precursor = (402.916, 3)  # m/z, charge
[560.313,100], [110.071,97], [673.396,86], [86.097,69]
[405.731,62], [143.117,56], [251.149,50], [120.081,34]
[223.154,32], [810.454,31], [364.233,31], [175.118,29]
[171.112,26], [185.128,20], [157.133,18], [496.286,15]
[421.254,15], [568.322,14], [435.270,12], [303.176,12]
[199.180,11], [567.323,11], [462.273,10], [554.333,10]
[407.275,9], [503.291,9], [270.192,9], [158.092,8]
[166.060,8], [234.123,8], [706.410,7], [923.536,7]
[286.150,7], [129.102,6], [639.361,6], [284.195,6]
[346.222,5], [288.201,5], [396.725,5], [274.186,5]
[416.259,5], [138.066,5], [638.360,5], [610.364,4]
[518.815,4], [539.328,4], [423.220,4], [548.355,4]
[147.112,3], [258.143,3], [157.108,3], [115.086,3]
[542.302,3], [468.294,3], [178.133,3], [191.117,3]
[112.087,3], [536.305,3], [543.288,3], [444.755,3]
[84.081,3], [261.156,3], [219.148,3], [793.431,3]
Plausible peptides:
1. VALLHLGSLGAR - 0.99
Monoisotopic mass: 1205.7244 Da
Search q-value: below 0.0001
Protein's organism: Phaeodactylum tricornutum
Peak annotations:
175.12 y1
303.18 y3
416.26 y4
503.29 y5
560.31 y6
673.40 y7
810.45 y8
405.73 y8^2+
923.54 y9
462.27 y9^2+
518.82 y10^2+
554.33 y11^2+
171.11 b2
284.20 b3
157.11 y1-H2O
158.09 y1-NH3
286.15 y3-NH3
542.30 y6-H2O
543.29 y6-NH3
793.43 y8-NH3
396.73 y8-H2O^2+
143.12 a2
157.13 internal-AL-CO
185.13 internal-AL
223.15 internal-LH-CO
251.15 internal-LH
258.14 internal-LGS
364.23 internal-LLH
435.27 internal-ALLH
86.10 immonium L/I
110.07 immonium H
112.09 immonium R-NH3
Another precursor seems to contribute: RLPEAAFFVR (3+, m/z 402.56): b2 270.19, y2 274.19, y3 421.25, b4 496.29, b5 567.32, y4 568.32, b6 638.36, y5 639.36

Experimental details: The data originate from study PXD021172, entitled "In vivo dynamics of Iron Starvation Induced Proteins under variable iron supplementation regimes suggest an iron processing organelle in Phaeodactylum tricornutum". Biological source: Phaeodactylum tricornutum. Conditions of this sample: material: cells. The digesting enzyme was trypsin. The mass spectrometer was Q Exactive Plus.